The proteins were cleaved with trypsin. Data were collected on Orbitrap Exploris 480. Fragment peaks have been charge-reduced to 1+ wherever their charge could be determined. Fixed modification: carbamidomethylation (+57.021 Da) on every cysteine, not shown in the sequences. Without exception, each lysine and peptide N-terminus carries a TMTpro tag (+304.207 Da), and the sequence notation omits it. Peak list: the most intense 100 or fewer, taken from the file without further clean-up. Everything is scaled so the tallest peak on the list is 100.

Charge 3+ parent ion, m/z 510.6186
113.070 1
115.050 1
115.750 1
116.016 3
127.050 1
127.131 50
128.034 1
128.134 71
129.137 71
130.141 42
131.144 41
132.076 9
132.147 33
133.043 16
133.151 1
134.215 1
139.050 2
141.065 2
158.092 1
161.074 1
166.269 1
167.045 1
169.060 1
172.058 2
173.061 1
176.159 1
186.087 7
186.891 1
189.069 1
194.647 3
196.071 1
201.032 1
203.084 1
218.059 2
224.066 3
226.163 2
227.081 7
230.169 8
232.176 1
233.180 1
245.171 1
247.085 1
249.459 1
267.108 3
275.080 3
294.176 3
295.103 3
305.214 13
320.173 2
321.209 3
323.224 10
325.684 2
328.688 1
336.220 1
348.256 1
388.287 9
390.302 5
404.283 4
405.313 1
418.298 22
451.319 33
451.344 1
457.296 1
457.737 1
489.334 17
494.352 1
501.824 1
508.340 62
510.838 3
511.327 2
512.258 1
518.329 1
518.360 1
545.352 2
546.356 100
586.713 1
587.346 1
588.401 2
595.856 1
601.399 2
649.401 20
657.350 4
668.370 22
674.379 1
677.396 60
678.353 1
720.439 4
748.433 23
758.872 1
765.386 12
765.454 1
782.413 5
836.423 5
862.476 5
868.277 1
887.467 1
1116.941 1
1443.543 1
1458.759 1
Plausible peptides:
* LAGMANCGK 99%
Modifications: only the fixed ones | Molecular formula: C52[13C]14H114N14[15N]4O18S2 | Intensity explained: 85% | Bonds covered: 8 of 8 | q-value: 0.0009 | Residues the ladder does not order: none
Fragment ions: 127.131 = reporter ion, 128.134 = reporter ion, 129.137 = reporter ion, 130.141 = reporter ion, 131.144 = reporter ion, 132.147 = reporter ion, 133.043 = imm C(cam), 133.151 = reporter ion, 158.092 = AN-CO internal, 161.074 = GM-CO internal, 186.087 = AN internal, 189.069 = GM internal, 203.084 = MA internal, 218.059 = CG internal, 226.163 = y1++, 247.085 = NC-CO internal, 275.080 = NC internal, 305.214 = tag ion, 390.302 = a1, 418.298 = b1, 451.319 = y1, 489.334 = b2, 508.340 = y2, 518.360 = a3, 546.356 = b3, 649.401 = a4, 668.370 = y3, 677.396 = b4, 720.439 = a5, 748.433 = b5, 765.386 = y4-NH3, 782.413 = y4, 836.423 = y5-NH3, 862.476 = b6